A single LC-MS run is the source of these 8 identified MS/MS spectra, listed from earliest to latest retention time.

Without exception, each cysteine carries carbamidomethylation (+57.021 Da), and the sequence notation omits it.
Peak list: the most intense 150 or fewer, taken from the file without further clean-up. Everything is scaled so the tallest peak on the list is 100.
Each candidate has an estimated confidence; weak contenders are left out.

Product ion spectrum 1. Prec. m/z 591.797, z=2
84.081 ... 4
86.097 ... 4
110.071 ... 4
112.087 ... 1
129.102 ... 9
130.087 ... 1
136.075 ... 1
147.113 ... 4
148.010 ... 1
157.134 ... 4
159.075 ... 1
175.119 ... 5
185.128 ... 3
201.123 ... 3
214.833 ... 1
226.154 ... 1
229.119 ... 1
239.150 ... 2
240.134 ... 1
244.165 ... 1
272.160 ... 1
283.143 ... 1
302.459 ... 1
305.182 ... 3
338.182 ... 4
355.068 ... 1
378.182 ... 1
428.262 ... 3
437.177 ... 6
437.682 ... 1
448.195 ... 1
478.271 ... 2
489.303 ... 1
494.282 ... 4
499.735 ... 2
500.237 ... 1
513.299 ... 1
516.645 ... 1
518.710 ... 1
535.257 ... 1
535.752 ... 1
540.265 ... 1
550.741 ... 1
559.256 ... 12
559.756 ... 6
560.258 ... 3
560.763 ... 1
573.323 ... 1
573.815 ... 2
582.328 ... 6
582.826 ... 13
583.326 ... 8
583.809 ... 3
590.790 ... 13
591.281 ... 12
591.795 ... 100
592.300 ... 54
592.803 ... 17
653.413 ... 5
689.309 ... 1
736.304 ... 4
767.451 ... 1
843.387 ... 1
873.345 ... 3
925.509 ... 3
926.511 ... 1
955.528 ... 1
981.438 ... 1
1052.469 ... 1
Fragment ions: 175.119 [y1], 338.182 [y2], 494.282 [y3], 499.735 [y9^2], 535.257 [y10^2], 185.128 [b2], 272.160 [b3], 689.309 [b8], 981.438 [y9-NH3], 1052.469 [y10-NH3], 157.134 [a2], 244.165 [a3], 591.795 [p^2], 86.097 [immonium L/I], 112.087 [immonium R-NH3], 136.075 [immonium Y], 500.237 [y9^2+i], 592.300 [p^2+i], 592.803 [p^2+2i]
Possible peptides: {"LASSASGDRYR": 0.99}

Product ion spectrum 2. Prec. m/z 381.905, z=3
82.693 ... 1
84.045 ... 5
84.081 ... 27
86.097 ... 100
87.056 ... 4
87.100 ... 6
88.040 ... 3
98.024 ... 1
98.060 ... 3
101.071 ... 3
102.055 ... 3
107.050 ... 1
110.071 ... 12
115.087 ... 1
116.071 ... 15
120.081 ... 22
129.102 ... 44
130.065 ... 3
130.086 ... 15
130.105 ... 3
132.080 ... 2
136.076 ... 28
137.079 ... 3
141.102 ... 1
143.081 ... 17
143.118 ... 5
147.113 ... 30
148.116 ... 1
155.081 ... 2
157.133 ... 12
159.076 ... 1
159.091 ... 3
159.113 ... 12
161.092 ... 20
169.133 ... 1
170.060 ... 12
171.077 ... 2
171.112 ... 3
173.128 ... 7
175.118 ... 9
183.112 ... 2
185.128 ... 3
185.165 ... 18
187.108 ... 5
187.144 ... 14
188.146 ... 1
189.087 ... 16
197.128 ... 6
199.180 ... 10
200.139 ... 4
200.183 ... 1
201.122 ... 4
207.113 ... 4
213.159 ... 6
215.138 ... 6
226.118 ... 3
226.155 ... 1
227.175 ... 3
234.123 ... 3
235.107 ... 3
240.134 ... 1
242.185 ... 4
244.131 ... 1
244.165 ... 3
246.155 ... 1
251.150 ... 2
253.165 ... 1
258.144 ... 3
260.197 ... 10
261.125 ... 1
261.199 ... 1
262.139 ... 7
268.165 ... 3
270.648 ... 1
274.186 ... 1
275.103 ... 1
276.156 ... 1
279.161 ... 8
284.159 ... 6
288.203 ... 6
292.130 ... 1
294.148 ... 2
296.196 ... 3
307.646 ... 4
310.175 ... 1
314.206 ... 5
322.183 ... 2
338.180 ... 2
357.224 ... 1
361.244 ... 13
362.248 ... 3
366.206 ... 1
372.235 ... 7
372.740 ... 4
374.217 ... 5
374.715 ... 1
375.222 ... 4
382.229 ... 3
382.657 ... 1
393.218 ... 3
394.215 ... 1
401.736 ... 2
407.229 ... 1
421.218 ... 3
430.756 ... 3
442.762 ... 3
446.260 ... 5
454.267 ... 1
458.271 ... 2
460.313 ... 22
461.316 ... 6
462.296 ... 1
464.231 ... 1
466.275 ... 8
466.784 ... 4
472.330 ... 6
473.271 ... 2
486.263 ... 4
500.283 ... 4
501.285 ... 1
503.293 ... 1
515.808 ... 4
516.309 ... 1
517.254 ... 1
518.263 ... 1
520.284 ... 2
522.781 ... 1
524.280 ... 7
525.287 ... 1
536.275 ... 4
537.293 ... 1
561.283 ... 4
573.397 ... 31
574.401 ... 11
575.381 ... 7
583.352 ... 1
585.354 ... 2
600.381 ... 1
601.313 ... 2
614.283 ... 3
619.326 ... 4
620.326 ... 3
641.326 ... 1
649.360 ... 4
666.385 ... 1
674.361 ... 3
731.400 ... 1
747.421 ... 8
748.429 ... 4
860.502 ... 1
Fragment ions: 147.113 [y1], 276.156 [y2], 619.326 [y5], 747.421 [y6], 374.217 [y6^2], 860.502 [y7], 430.756 [y7^2], 466.275 [y8^2], 515.808 [y9^2], 213.159 [b2], 129.102 [y1-H2O], 130.086 [y1-NH3], 258.144 [y2-H2O], 601.313 [y5-H2O], 185.165 [a2], 84.045 [immonium E-H2O], 84.081 [immonium K-NH3], 86.097 [immonium L/I], 102.055 [immonium E], 87.100 [immonium L/I+i], 130.105 [y1-H2O+i], 148.116 [y1+i], 516.309 [y9^2+i], 620.326 [y5+i], 748.429 [y6+i]
Possible peptides: {"IVAIKETLEK": 0.99}

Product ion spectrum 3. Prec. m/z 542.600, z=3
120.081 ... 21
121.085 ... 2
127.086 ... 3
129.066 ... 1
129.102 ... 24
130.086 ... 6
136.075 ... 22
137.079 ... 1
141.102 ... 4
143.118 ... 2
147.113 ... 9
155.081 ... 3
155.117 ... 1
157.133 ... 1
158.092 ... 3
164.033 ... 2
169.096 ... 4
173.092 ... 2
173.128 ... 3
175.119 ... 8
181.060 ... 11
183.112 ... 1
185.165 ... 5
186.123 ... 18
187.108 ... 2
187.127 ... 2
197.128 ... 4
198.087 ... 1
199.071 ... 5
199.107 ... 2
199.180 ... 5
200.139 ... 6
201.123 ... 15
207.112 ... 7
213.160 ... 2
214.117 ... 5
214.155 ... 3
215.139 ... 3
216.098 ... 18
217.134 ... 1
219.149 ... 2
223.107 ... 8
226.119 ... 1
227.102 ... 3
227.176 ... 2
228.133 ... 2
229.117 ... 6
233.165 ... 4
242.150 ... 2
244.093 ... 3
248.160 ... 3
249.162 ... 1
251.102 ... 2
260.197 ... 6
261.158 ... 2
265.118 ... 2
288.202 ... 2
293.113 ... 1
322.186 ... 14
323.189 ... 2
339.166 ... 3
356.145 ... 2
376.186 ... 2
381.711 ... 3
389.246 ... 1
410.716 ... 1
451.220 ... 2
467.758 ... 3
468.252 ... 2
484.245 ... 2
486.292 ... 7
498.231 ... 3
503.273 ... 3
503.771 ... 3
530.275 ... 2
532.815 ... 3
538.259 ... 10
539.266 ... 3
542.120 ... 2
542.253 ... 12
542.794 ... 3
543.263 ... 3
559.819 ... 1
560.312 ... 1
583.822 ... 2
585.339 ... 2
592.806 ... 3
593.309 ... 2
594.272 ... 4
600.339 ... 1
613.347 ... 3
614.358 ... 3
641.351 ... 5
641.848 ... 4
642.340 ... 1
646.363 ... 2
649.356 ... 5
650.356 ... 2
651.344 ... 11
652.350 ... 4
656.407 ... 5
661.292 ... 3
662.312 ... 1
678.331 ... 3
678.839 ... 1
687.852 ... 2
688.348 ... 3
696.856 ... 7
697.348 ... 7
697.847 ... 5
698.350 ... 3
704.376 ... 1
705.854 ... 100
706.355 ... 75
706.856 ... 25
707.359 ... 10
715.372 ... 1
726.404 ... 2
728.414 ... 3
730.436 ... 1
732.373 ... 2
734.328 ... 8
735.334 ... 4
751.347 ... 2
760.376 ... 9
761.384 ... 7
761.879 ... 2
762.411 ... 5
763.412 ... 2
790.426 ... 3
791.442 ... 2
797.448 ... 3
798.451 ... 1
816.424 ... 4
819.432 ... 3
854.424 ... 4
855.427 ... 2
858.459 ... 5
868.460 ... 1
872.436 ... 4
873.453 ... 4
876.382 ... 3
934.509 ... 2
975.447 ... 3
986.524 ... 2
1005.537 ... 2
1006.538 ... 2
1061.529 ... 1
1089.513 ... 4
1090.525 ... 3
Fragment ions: 175.119 [y1], 322.186 [y2], 226.119 [y3^2], 538.259 [y4], 651.344 [y5], 592.806 [y9^2], 705.854 [y11^2], 216.098 [b2], 876.382 [b7], 975.447 [b8], 158.092 [y1-NH3], 198.087 [b2-H2O], 199.071 [b2-NH3], 498.231 [internal PERD], 661.292 [internal PERDY], 120.081 [immonium F], 136.075 [immonium Y], 121.085 [immonium F+i], 137.079 [immonium Y+i], 323.189 [y2+i], 539.266 [y4+i], 593.309 [y9^2+i], 652.350 [y5+i], 706.355 [y11^2+i], 706.856 [y11^2+2i], 707.359 [y11^2+3i]
Possible peptides: {"SQPERDYVLSEFR": 0.99}

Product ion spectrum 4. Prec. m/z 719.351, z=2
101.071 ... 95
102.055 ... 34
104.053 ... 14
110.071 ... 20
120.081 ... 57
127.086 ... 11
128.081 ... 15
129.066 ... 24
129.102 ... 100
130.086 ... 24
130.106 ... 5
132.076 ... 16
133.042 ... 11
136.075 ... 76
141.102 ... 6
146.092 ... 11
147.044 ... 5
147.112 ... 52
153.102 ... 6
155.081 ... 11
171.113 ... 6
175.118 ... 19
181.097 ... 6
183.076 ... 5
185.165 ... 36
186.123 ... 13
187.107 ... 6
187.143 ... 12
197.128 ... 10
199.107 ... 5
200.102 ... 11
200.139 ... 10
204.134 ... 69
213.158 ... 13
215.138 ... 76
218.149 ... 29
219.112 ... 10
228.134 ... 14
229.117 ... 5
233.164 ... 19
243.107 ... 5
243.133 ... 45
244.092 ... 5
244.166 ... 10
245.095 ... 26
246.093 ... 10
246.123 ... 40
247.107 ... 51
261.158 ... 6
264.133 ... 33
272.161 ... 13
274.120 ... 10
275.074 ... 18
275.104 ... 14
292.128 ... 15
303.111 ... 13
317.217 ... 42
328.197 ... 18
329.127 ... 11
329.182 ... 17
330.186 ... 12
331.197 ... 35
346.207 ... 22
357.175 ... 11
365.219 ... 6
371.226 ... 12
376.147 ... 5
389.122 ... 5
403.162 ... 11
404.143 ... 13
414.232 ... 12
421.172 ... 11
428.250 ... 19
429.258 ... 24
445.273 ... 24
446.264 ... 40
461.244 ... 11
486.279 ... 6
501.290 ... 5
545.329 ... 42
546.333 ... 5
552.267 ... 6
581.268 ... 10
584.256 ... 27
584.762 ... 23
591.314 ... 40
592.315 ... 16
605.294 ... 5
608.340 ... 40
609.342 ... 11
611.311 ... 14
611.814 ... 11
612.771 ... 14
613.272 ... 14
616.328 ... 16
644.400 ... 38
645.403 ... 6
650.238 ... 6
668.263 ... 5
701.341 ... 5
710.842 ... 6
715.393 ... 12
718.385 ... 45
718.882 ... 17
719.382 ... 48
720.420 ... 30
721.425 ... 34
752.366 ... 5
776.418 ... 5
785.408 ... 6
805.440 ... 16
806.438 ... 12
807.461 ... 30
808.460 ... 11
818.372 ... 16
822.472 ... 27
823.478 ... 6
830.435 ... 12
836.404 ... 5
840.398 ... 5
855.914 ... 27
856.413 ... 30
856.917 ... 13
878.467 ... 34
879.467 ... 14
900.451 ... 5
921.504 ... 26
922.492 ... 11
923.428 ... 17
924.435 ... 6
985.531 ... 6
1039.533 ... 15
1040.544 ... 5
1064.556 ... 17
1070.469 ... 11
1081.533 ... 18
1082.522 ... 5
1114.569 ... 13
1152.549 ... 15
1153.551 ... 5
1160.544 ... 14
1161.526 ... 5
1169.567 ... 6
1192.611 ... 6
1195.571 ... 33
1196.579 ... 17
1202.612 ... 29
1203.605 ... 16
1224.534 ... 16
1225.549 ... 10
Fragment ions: 147.112 [y1], 204.134 [y2], 317.217 [y3], 446.264 [y4], 545.329 [y5], 644.400 [y6], 807.461 [y7], 921.504 [y8], 1081.533 [y9], 1195.571 [y10], 243.133 [b2], 357.175 [b3], 129.102 [y1-H2O], 130.086 [y1-NH3], 186.123 [y2-H2O], 187.107 [y2-NH3], 428.250 [y4-H2O], 215.138 [a2], 329.182 [a3], 710.842 [p-NH3^2], 389.122 [internal NCN], 102.055 [immonium E], 133.042 [immonium C(cam)], 136.075 [immonium Y], 130.106 [y1-H2O+i], 546.333 [y5+i], 645.403 [y6+i], 808.460 [y7+i], 1196.579 [y10+i]
Possible peptides: {"LENCNYVVELGK": 0.90}

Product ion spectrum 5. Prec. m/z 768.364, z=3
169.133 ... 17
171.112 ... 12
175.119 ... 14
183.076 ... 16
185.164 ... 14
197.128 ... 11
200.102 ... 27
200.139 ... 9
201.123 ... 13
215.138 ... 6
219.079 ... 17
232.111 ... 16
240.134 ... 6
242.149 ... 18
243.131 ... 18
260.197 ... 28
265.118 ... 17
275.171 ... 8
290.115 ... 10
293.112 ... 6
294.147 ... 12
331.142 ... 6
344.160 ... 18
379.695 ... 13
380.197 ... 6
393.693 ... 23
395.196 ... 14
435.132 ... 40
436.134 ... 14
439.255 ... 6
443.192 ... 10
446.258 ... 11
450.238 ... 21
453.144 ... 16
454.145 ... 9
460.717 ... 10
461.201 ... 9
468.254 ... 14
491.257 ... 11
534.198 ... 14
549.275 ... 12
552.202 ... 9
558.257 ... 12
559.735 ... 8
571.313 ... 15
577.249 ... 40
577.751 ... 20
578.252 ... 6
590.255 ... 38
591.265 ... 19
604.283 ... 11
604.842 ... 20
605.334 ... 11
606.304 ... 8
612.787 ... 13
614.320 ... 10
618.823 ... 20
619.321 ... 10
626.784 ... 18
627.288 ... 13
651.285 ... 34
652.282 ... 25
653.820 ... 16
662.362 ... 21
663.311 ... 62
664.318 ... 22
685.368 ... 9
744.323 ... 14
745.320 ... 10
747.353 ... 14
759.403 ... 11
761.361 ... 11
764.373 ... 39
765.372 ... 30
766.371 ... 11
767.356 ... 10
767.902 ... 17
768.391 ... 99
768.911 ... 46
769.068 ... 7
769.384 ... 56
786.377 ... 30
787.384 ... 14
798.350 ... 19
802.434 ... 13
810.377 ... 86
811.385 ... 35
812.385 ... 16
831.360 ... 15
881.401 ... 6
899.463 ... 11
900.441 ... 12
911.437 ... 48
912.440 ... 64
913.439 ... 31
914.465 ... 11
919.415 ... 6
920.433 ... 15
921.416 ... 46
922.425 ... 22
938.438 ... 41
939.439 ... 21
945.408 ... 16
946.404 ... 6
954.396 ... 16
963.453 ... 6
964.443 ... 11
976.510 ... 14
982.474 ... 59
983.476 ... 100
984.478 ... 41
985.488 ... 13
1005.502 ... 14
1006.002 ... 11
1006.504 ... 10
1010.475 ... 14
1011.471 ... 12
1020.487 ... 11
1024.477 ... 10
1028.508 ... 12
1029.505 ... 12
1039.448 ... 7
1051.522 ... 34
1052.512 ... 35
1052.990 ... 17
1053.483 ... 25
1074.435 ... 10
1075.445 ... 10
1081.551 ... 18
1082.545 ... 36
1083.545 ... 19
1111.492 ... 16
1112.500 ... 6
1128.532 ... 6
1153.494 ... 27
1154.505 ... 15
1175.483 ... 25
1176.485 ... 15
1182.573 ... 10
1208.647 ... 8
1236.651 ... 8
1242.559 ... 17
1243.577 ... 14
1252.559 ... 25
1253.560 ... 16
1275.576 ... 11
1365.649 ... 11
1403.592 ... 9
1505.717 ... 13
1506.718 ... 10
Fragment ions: 260.197 [y2], 446.258 [y4], 663.311 [y6], 810.377 [y7], 938.438 [y8], 1051.522 [y9], 1505.717 [y13], 200.102 [b2], 798.350 [b8], 1153.494 [b11], 577.249 [b11^2], 1252.559 [b12], 626.784 [b12^2], 1365.649 [b13], 747.353 [b14^2], 920.433 [y8-H2O], 921.416 [y8-NH3], 460.717 [y8-H2O^2], 183.076 [b2-NH3], 577.751 [b11^2+i], 578.252 [b11^2+2i], 627.288 [b12^2+i], 664.318 [y6+i], 811.385 [y7+i], 812.385 [y7+2i], 922.425 [y8-NH3+i], 939.439 [y8+i], 1154.505 [b11+i], 1253.560 [b12+i], 1506.718 [y13+i]
Possible peptides: {"AQGM(ox)GVHTPEEVLQFGCADLK": 0.90}

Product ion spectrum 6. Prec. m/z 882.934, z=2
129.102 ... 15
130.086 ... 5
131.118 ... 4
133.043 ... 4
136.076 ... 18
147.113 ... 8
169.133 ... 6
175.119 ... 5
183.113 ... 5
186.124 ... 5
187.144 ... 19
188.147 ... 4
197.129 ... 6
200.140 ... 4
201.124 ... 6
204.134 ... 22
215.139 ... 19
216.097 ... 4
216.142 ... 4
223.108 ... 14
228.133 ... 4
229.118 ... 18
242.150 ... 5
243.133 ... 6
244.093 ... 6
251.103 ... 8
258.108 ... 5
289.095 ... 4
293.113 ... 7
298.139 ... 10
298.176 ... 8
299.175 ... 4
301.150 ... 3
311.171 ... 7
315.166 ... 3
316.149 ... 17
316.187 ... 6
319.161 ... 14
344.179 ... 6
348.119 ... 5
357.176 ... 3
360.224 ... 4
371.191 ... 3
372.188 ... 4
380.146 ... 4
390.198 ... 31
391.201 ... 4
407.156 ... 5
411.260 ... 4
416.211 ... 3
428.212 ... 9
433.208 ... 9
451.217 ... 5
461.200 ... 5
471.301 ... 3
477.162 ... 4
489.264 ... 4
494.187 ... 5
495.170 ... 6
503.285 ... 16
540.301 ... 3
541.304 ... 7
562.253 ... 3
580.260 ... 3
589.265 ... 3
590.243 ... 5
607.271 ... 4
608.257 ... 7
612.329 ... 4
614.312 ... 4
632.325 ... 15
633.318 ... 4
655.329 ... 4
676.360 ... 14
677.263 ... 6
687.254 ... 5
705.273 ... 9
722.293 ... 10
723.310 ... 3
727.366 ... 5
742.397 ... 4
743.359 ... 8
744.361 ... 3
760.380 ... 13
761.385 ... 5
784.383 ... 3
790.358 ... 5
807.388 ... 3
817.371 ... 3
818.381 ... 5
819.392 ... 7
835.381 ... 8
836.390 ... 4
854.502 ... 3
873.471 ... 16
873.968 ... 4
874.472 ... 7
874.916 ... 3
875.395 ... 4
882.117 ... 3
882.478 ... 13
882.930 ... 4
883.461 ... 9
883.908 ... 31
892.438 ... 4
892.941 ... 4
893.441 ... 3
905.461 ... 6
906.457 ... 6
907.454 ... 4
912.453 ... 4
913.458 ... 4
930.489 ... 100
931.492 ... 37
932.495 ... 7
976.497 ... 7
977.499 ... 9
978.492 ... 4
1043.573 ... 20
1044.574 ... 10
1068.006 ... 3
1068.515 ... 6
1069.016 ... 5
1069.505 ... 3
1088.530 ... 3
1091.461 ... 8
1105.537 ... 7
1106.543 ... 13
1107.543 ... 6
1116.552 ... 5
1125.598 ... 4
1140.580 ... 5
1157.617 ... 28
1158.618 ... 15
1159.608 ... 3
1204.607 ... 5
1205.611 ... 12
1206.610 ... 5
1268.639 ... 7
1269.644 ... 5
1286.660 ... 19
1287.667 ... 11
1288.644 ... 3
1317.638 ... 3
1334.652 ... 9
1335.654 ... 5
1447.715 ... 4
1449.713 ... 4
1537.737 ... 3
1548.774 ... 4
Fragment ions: 147.113 [y1], 204.134 [y2], 319.161 [y3], 390.198 [y4], 503.285 [y5], 632.325 [y6], 760.380 [y7], 873.471 [y8], 930.489 [y9], 1043.573 [y10], 1157.617 [y11], 1286.660 [y12], 1449.713 [y13], 229.118 [b2], 316.149 [b3], 608.257 [b5], 722.293 [b6], 835.381 [b7], 129.102 [y1-H2O], 130.086 [y1-NH3], 186.124 [y2-H2O], 301.150 [y3-H2O], 372.188 [y4-H2O], 614.312 [y6-H2O], 743.359 [y7-NH3], 1140.580 [y11-NH3], 1268.639 [y12-H2O], 298.139 [b3-H2O], 461.200 [b4-H2O], 590.243 [b5-H2O], 705.273 [b6-NH3], 817.371 [b7-H2O], 201.124 [a2], 580.260 [a5], 807.388 [a7], 882.930 [p^2], 200.140 [internal NI-CO], 216.097 [internal EN-CO], 223.108 [internal SY-CO], 228.133 [internal NI], 242.150 [internal LQ], 243.133 [internal EI], 244.093 [internal EN], 251.103 [internal SY], 258.108 [internal QE], 293.113 [internal YE], 357.176 [internal ENI], 371.191 [internal LQE], 380.146 [internal SYE], 407.156 [internal YEN], 428.212 [internal GLQE], 494.187 [internal SYEN], 495.170 [internal DSYE], 136.076 [immonium Y], 391.201 [y4+i], 744.361 [y7-NH3+i], 761.385 [y7+i], 836.390 [b7+i], 874.472 [y8+i], 931.492 [y9+i], 932.495 [y9+2i], 1044.574 [y10+i], 1158.618 [y11+i], 1269.644 [y12-H2O+i], 1287.667 [y12+i]
Possible peptides: {"LDSYENIGLQEIADGK": 0.99}
Probable co-eluting peptide: TITLEVEASDTIENVK (2+, m/z 881.46): 215.139 [b2], 316.187 [b3], 360.224 [y3], 489.264 [y4], 905.461 [y8], 976.497 [y9], 1105.537 [y10], 1204.607 [y11]

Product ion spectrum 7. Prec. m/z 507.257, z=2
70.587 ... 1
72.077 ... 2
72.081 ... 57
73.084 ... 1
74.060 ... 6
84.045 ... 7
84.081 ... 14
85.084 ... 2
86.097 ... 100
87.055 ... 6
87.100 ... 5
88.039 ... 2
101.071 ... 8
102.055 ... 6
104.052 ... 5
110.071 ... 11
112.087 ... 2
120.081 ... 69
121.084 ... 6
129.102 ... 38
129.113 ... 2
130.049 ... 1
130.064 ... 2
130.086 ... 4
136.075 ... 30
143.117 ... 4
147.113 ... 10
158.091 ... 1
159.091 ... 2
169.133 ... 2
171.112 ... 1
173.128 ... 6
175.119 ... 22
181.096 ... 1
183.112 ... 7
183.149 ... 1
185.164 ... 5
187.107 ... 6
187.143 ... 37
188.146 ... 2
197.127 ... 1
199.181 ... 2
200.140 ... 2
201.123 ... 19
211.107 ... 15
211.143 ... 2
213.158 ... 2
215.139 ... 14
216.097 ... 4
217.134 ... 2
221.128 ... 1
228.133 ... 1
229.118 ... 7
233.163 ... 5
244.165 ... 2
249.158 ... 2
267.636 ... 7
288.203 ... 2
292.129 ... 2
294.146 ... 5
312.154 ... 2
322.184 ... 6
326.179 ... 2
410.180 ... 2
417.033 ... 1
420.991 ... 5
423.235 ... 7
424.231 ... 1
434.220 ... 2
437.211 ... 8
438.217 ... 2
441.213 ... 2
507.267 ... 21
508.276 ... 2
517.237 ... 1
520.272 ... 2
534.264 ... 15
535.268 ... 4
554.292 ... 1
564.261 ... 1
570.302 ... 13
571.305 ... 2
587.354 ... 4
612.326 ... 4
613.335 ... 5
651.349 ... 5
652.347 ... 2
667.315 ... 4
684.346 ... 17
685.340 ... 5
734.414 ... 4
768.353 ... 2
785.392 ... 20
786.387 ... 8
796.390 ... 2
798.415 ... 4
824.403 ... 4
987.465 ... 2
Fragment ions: 175.119 [y1], 322.184 [y2], 423.235 [y3], 570.302 [y4], 684.346 [y5], 785.392 [y6], 130.049 [b1], 229.118 [b2], 158.091 [y1-NH3], 667.315 [y5-NH3], 434.220 [y7-NH3^2], 211.107 [b2-H2O], 312.154 [b3-H2O], 102.055 [a1], 201.123 [a2], 72.081 [immonium V], 74.060 [immonium T], 87.055 [immonium N], 112.087 [immonium R-NH3], 120.081 [immonium F], 129.113 [immonium R], 73.084 [immonium V+i], 121.084 [immonium F+i], 571.305 [y4+i]
Possible peptides: {"(ac)-SVTNFTFR": 0.99}

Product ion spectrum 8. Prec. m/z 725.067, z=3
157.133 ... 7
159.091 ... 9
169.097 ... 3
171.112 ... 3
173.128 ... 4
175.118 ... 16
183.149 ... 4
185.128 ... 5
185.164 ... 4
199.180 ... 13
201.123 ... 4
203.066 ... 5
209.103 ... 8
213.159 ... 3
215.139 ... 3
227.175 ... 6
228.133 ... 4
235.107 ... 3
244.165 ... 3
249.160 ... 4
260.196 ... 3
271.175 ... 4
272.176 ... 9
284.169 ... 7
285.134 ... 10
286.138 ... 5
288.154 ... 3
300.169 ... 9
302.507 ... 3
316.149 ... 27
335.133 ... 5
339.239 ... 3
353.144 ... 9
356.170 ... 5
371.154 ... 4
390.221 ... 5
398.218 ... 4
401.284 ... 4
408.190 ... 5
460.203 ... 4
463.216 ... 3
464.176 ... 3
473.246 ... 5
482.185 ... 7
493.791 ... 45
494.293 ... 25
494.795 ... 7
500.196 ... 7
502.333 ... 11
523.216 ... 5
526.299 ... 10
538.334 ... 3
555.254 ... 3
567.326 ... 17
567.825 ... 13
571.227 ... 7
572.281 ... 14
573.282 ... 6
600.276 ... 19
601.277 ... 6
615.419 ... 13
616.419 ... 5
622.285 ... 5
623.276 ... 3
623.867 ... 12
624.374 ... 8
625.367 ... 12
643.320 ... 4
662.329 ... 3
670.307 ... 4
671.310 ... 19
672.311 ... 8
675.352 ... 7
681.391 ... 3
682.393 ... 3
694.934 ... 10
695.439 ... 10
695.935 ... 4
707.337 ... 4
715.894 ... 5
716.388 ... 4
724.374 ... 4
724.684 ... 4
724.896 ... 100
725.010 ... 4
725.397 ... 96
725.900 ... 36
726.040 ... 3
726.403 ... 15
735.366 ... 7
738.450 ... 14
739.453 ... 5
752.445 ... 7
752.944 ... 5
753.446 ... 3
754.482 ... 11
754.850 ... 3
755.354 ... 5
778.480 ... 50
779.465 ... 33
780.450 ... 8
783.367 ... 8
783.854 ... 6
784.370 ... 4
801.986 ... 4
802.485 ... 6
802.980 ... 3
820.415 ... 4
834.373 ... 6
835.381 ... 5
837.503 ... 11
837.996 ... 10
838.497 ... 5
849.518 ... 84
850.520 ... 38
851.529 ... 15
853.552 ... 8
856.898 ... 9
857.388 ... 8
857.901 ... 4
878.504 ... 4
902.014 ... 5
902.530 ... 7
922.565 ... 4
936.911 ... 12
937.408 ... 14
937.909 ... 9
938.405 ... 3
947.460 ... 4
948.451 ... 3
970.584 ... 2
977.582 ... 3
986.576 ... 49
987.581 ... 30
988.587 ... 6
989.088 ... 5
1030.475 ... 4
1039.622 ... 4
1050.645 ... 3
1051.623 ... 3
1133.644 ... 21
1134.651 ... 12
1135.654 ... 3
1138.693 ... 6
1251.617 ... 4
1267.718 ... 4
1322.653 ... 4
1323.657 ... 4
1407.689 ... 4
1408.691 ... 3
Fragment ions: 284.169 [y2], 526.299 [y4], 625.367 [y5], 738.450 [y6], 922.565 [y8], 1050.645 [y9], 694.934 [y12^2], 752.445 [y13^2], 801.986 [y14^2], 837.503 [y15^2], 902.014 [y16^2], 371.154 [b4], 500.196 [b5], 571.227 [b6], 670.307 [b7], 1251.617 [b12], 1322.653 [b13], 353.144 [b4-H2O], 482.185 [b5-H2O], 695.439 [y12^2+i], 695.935 [y12^2+2i], 739.453 [y6+i], 752.944 [y13^2+i], 753.446 [y13^2+2i], 802.485 [y14^2+i], 802.980 [y14^2+2i], 1323.657 [b13+i]
Possible peptides: {"(pyro)-QASTEAVDPIKQAIIVIEHK": 0.90}

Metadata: The sample derives from Nasonia vitripennis. Enzyme: trypsin. The instrument was Q Exactive HF.